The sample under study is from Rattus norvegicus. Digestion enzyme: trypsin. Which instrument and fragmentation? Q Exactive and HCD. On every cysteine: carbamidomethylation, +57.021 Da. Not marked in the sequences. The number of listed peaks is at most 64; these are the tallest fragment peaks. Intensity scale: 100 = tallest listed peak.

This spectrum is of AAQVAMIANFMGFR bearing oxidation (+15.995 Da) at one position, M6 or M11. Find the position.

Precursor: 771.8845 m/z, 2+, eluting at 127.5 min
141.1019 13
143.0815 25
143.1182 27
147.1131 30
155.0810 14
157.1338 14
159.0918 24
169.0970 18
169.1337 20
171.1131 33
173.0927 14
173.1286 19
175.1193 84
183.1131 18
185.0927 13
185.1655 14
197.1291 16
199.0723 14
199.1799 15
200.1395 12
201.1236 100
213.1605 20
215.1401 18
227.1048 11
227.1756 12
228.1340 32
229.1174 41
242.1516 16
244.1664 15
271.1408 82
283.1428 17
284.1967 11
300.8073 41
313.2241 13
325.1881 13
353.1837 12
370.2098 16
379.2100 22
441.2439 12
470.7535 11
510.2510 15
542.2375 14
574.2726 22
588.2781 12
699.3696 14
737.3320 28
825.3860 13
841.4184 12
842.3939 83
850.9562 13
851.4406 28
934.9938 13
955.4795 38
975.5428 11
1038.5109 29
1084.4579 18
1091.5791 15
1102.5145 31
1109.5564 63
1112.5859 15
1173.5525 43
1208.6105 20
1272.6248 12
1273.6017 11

It is M6, and not M11, that fits y4 at 510.2510, y7 at 842.3939 and y8 at 955.4795. M6 is the modified position, so the peptide reads AAQVAM[Oxidation]IANFMGFR.

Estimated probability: 99%
Peak assignments: 143.08 b2, 175.12 y1, 271.14 b3, 353.18 b4-NH3, 370.21 b4, 379.21 y3, 441.24 b5, 510.25 y4, 588.28 b6, 825.39 y7-NH3, 842.39 y7, 955.48 y8, 1102.51 y9, 1109.56 y10-CH4SO, 1173.55 y10, 1272.62 y11